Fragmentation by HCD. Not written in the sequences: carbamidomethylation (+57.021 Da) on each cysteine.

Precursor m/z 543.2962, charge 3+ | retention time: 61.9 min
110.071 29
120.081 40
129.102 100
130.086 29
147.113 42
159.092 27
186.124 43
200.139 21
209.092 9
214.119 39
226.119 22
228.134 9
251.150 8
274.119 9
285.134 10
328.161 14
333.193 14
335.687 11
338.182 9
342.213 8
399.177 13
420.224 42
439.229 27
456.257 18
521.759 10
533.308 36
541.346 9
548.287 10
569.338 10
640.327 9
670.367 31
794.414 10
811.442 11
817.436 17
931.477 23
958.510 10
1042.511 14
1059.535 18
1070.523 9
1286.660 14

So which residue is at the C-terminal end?
K, lysine.

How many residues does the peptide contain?
13 amino acid residues.

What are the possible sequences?
#1 KNVNIQNFHISWK - 99%

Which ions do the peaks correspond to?
* 129.102 = y1-18
* 186.124 = NV-28 internal
* 420.224 = y3
* 147.113 = y1
* 120.081 = imm. F
* 214.119 = NV internal
* 533.308 = y4
* 670.367 = y5
* 130.086 = y1-17
* 110.071 = imm. H
* 439.229 = b4-17
* 159.092 = imm. W
* 931.477 = y7
* 226.119 = b2-17
* 200.139 = NI-28 internal
* 456.257 = b4
* 1059.535 = y8
* 817.436 = y6
* 328.161 = NVN internal
* 333.193 = y2
* 1042.511 = y8-17
* 1286.660 = y10
* 399.177 = NFH internal
* 335.687 = y5^2+
* 811.442 = b7
* 285.134 = FH internal
* 794.414 = b7-17
* 569.338 = b5
* 521.759 = y8-17^2+
* 958.510 = b8
* 548.287 = b9^2+
* 274.119 = SW internal
* 338.182 = HIS internal
* 228.134 = NI internal
* 541.346 = a5
* 251.150 = HI internal
* 342.213 = b3

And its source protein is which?
Alpha-actinin-1 (ACTN1, P12814), residues 162 to 174.

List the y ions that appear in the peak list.
y1, y2, y3, y4, y5, y6, y7, y8 and y10.